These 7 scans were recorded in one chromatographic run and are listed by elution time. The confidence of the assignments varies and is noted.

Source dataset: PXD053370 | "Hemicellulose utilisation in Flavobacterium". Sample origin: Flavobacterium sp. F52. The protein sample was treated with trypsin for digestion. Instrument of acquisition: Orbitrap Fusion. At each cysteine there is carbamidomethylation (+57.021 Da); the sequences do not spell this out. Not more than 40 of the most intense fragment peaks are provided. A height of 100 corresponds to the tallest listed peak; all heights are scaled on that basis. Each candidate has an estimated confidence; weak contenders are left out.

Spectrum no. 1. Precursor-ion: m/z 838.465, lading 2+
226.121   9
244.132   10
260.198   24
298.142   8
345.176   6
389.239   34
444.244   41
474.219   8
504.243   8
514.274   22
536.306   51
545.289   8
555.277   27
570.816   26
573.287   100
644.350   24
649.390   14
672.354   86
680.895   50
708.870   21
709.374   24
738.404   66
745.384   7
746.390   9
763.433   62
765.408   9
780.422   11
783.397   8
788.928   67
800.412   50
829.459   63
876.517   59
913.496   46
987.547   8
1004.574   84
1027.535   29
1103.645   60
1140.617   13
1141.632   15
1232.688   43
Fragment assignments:
260.198  y2 +IK
389.239  y3 +E
536.306  y4 +F
649.390  y5 +I
763.433  y6 +N
876.517  y7 +I
1004.574  y8 +Q
1103.645  y9 +V
1232.688  y10 +E
680.895  y11^2 +K
738.404  y12^2 +D
788.928  y13^2 +T
444.244  b4
573.287  b5 +E
672.354  b6 +V
800.412  b7 +Q
913.496  b8 +I
1027.535  b9 +N
514.274  b9^2
1140.617  b10 +I
570.816  b10^2
644.350  b11^2 +F
708.870  b12^2 +E
765.408  b13^2 +I
987.547  y8-17
780.422  y13-17^2
298.142  b3-18
555.277  b5-18
545.289  a5
829.459  parent-18^2
345.176  internal TDK
474.219  internal TDKE
504.243  internal NIFE
709.374  b12^2 iso1
Best candidate: VTDKEVQINIFEIK
Estimated probability: 0.99

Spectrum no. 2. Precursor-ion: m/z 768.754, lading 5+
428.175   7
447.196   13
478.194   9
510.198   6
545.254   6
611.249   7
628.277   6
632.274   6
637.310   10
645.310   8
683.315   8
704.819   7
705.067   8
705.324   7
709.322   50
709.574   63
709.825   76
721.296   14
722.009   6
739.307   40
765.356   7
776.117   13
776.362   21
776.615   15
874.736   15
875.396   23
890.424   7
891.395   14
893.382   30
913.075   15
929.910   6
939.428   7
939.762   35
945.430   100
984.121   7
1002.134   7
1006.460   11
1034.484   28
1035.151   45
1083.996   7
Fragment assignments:
545.254  y8^2
683.315  y10^2 +FE
874.736  y21^3
913.075  y22^3 +D
945.430  y23^3 +P
1002.134  y25^3 +GL
1034.484  y26^3 +P
510.198  b4
611.249  b5 +T
739.307  b6 +Q
893.382  b8 +PG
1006.460  b9 +L
721.296  b6-18
428.175  internal PDTN
478.194  internal TM[Oxidation]TQ
Best candidate: NFTM[Oxidation]TQPGLPDTNIQDHSGYLQFEHKFDDNWK
Estimated probability: 0.90

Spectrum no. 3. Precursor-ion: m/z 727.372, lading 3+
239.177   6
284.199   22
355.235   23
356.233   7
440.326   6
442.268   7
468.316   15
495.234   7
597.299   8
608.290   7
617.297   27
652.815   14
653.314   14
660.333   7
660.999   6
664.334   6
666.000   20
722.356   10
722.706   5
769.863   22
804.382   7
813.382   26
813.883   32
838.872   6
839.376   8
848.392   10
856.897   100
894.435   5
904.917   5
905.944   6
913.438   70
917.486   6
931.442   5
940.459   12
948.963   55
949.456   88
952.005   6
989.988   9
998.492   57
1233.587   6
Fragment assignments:
495.234  y8^2
1233.587  y10 +PF
617.297  y10^2
652.815  y11^2 +A
769.863  y13^2 +SF
813.382  y14^2 +S
856.897  y15^2 +S
913.438  y16^2 +L
948.963  y17^2 +A
998.492  y18^2 +V
666.000  y18^3
284.199  b3 +AIV
355.235  b4 +A
468.316  b5 +L
608.290  y10-18^2
804.382  y14-18^2
848.392  y15-17^2
989.988  y18-17^2
653.314  y11^2 iso1
813.883  y14^2 iso1
949.456  y17^2 iso1
Best candidate: AIVALSSSFAPFHSVENFEK
Estimated probability: 0.90

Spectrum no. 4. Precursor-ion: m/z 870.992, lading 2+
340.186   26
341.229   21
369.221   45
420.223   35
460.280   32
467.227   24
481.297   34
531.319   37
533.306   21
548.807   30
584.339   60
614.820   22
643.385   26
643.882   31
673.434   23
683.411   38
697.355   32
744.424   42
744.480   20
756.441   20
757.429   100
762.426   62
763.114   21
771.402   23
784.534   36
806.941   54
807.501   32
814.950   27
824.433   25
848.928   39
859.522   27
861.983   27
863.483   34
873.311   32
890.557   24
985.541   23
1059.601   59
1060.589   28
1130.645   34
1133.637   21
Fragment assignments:
643.385  y13^2
757.429  y15^2 +LD
584.339  b5
683.411  b6 +V
548.807  b11^2
762.426  b15^2
861.983  parent-18^2
643.882  y13^2 iso1
Best candidate: LNLDKVAEAAALINSAK
Estimated probability: 0.90

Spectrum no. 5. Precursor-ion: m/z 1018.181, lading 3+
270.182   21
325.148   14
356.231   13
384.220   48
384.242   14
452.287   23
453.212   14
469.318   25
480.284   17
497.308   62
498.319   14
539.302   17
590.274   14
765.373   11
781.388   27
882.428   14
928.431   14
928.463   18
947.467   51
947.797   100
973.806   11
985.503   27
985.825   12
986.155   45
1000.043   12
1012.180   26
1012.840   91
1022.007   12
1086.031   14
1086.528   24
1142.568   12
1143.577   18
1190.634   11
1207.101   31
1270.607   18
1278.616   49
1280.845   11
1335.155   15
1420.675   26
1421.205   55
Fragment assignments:
590.274  y5
947.467  y16^2
1278.616  y22^2
1335.155  y23^2 +L
1420.675  y25^2 +GN
270.182  b3 +VIG
384.220  b4 +N
497.308  b5 +L
480.284  b5-17
1142.568  b11-17
1012.180  parent-18^3
Best candidate: VIGNLGSEIEFFSVDEKLDEIKEEQGK
Estimated probability: 0.60

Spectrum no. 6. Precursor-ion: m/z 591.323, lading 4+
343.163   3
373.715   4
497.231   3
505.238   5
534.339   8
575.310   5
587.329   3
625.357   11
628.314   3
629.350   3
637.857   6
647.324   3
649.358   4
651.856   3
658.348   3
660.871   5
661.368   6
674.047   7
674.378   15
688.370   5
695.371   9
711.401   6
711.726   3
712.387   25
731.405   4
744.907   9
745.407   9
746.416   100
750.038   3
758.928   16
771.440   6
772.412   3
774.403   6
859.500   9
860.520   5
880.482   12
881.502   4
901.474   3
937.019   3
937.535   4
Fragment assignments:
534.339  y4
649.358  y5 +D
746.416  y6 +P
373.715  y6^2
859.500  y7 +I
625.357  y10^2 +FDK
660.871  y11^2 +A
758.928  y13^2 +PV
880.482  y15^2 +DK
587.329  y15^3
937.019  y16^2 +L
674.047  y17^3 +F
712.387  y18^3 +D
745.407  y19^3 +V
343.163  b4
651.856  y11-18^2
661.368  y11^2 iso1
674.378  y17^3 iso1
Best candidate: GAVDFLDKPVAFDKIPDVFLR
Estimated probability: 0.99

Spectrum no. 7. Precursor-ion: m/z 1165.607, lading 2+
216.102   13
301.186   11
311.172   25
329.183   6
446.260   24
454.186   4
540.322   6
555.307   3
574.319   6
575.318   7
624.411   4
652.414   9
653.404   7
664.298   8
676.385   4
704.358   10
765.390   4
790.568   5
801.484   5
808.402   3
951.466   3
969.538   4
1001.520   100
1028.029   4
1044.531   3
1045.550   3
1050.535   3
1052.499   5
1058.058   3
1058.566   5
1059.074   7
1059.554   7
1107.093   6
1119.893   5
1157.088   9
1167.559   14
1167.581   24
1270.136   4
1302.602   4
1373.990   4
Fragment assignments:
446.260  y4
574.319  y5 +Q
1001.520  y17^2
1058.058  y18^2 +I
216.102  b2 +NT
329.183  b3 +I
652.414  b6 +PII
1044.531  b9 +DNY
1302.602  b11 +EE
311.172  b3-18
301.186  a3
1157.088  parent-17^2
1058.566  y18^2 iso1
1059.074  y18^2 iso2
Best candidate: NTIPIIDNYEELDLLQGEIK
Estimated probability: 0.90